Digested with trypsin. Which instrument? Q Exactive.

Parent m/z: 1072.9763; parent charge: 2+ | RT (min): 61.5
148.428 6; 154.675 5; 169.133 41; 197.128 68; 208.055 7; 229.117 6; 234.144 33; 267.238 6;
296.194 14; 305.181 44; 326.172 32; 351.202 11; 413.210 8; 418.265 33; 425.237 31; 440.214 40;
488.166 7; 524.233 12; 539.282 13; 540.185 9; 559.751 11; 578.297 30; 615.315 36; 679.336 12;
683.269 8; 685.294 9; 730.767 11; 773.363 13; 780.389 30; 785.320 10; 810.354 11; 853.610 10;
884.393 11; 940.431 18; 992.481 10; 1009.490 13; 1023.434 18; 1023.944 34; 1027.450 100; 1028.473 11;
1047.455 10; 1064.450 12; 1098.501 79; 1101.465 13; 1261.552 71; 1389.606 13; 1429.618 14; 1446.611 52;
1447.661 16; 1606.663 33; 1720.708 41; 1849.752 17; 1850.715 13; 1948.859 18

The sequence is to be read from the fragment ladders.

For precursor m/z 1072.9763 and charge 2+: neutral mass 2143.938 Da.

y-ion series, C-terminus onward, starting at 19.018 (water plus a proton):
y2 234.144: +215.126 = maybe K + S; order not shown
y3 305.181: +71.037 = A
y4 418.265: +113.084 = L/I
y5 578.297: +160.032 = C(+57.02)
y6 679.336: +101.039 = T
y7 780.389: +101.053 = T
y8 940.431: +160.042 = C(+57.02)
y9 1027.450: +87.019 = S
y10 1098.501: +71.051 = A
y11 1261.552: +163.051 = Y
y12 1389.606: +128.054 = Q
y14 1606.663: +217.057 = maybe C(+57.02) + G; order not shown
y15 1720.708: +114.045 = N
y16 1849.752: +129.044 = E
Spacing between the final y ion and MH+: 295.19 = residues left unassigned

Take a proton (1.007) as the start and read the b series from the N-terminus:
b2 197.128: +196.121 = maybe P + V; order not shown
b3 296.194: +99.066 = V
b4 425.237: +129.043 = E
b5 539.282: +114.045 = N
b? 884.393: +345.111 = residues left unassigned
b? 1047.455: +163.062 = Y

These singly charged ions give only part of the sequence: [196.121]VEN[217.057]QYASC[+57.0215]TTC[+57.0215]LA[215.126]. Mass does not tell L from I, so L stands for either.

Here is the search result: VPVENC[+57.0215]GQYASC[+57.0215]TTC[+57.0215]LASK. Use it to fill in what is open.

Gap 196.121 -> VP (196.121)
Gap 217.057 -> C[+57.0215]G (217.052)
Gap 215.126 -> SK (215.127)
The peptide's calculated mass is 2143.934 Da.

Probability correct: 99%
Peaks accounted for: 1027.450 is y9 | 1098.501 is y10 | 1261.552 is y11 | 197.128 is b2 | 305.181 is y3 | 169.133 is a2 | 1720.708 is y15 | 440.214 is int. PVEN | 1023.944 is y18(2+) iso1 | 1606.663 is y14 | 234.144 is y2 | 418.265 is y4 | 326.172 is int. PVE | 425.237 is b4 | 578.297 is y5 | 780.389 is y7 | 1023.434 is y18(2+) | 940.431 is y8 | 1849.752 is y16 | 1429.618 is y13-NH3 | 296.194 is b3 | 1389.606 is y12 | 539.282 is b5 | 1101.465 is b10-NH3 | 679.336 is y6 | 1064.450 is p-NH3(2+) | 884.393 is b8 | 1047.455 is b9 | 229.117 is int. VE